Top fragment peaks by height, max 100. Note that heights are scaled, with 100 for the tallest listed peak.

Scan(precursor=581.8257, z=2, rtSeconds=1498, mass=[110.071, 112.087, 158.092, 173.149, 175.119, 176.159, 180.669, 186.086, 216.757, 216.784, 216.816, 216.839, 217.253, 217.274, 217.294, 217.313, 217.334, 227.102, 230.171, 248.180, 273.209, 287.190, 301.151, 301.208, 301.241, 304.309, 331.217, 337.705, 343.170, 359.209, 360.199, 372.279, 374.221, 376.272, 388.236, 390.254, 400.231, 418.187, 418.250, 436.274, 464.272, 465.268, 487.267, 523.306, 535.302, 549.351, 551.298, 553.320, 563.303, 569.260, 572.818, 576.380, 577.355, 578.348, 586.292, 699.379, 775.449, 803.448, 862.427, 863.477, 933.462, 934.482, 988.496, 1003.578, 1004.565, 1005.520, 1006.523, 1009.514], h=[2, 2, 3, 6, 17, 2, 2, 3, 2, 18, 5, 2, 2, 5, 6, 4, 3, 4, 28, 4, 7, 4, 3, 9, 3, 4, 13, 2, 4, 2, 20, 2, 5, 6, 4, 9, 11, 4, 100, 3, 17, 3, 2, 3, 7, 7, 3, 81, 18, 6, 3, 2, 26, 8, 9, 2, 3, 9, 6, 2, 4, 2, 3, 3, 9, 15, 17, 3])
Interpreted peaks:
y1: 175.119
y3: 360.199
y5: 586.292
y6: 699.379
b1: 301.208
b2: 464.272
b3: 577.355
b5: 803.448
y1-NH3: 158.092
y3-NH3: 343.170
y5-NH3: 569.260
a1: 273.209
a2: 436.274
a3: 549.351
prec-H2O++: 572.818
Imm-R-NH3: 112.087
whole tag: 230.171
Possible identities:
  (+229.16)-AYIPEGQR [highly likely]
Calculated monoisotopic mass: 1161.6345 Da; Precursor error: +2.0 ppm; Share of listed intensity explained: 28%; Bond coverage: 5 of 7; Species: Rattus norvegicus; Measured neutral mass: 1161.637 Da

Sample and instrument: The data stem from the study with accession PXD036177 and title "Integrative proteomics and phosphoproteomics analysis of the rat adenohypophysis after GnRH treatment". Source species: Rattus norvegicus. Recorded for this sample: material: adenohypophysis; multiplexed conditions: negative control and GnRH (gonadorelin) treated. Protein digestion was performed with trypsin. Spectra were acquired by HCD fragmentation; the instrument was Q Exactive HF.